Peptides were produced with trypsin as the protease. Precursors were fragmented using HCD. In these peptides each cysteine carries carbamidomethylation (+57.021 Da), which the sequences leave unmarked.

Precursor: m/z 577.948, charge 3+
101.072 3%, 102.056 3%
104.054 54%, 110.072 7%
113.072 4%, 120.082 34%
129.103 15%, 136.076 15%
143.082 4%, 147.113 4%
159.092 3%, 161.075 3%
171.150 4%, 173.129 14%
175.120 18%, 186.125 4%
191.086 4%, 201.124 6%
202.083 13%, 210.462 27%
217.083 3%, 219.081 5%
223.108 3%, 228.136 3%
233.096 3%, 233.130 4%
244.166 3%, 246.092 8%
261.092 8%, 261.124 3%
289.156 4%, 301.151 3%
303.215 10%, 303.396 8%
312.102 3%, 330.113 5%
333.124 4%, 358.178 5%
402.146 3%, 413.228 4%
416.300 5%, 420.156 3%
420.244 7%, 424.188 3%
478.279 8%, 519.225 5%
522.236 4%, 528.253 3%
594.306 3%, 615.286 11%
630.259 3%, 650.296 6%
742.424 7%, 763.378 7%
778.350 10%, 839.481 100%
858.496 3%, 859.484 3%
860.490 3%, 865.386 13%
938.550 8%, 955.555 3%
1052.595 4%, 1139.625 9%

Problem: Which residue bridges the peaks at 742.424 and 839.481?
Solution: Here the gap is 97.057, a match for proline (P) with its residue mass of 97.053.

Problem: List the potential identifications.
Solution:
- GGMESMSNVPYYLKR (secure)

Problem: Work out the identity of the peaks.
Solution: y6+ (839.481), immonium M (104.054), y1+ (175.120), immonium Y (136.076), internal-SN (202.083), y2+ (303.215), y9+ (1139.625), internal-ME (261.092), y7+ (938.550), b3+ (246.092), y6++ (420.244), y5+ (742.424), internal-SM (219.081), y3+ (416.300), y8+ (1052.595), internal-SM-CO (191.086), internal-MSN (333.124), internal-PY-CO (233.130), internal-ES (217.083), internal-SMSN (420.156), internal-ME-CO (233.096), immonium E (102.056), internal-PYY (424.188), internal-PY (261.124), internal-SNV (301.151)